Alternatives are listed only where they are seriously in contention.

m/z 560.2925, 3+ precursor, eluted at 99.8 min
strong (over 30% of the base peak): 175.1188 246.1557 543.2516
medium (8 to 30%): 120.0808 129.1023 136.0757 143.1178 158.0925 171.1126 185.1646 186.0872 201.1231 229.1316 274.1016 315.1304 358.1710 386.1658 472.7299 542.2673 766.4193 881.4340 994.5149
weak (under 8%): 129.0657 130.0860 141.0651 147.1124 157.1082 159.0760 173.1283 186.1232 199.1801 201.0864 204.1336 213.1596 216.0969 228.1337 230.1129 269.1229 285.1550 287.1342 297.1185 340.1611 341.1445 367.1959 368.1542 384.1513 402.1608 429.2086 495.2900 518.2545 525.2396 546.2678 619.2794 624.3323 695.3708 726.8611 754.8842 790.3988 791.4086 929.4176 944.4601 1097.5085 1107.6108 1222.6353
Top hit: VAGASADILDAAEKYGK
Assignment confidence: very high, 99%
Could also be: none close
Monoisotopic mass: 1677.8574 Da
Intensity explained: 31%
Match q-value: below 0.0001
Neutral mass: 1677.856 Da
Residues the ladder does not order: A4-A6, D10-A11
Annotated peaks: 147.1124 (y1), 204.1336 (y2), 367.1959 (y3), 495.2900 (y4), 624.3323 (y5), 695.3708 (y6), 881.4340 (y8), 994.5149 (y9), 1107.6108 (y10), 1222.6353 (y11), 754.8842 (y15^2+), 790.3988 (y16^2+), 171.1126 (b2), 228.1337 (b3), 129.1023 (y1-H2O), 130.0860 (y1-NH3), 186.1232 (y2-H2O), 143.1178 (a2), 216.0969 (int(GAS)), 230.1129 (int(ASA)), 274.1016 (int(SAD)), 287.1342 (int(AGAS)), 136.0757 (Imm-Y)

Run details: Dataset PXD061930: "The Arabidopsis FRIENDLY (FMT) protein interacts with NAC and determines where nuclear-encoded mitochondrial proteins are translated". Origin (species): Arabidopsis thaliana. The study asks which proteins are near the Arabidopsis FRIENDLY (FMT) protein during translation, using TurboID proximity labelling. Seedlings expressing Turbo-FMT or the Turbo-YFP control were labelled with biotin, with or without prior cycloheximide to block translation. Biotinylated proteins were purified and identified by LC-MS/MS. Conditions of this sample: material: seedlings; time: 8 days growth, 6 h biotin labelling; medium: liquid medium; extract: streptavidin-purified biotinylated proteins, on-bead trypsin digest. Cleavage enzyme: trypsin. Instrument of acquisition: Q Exactive Plus.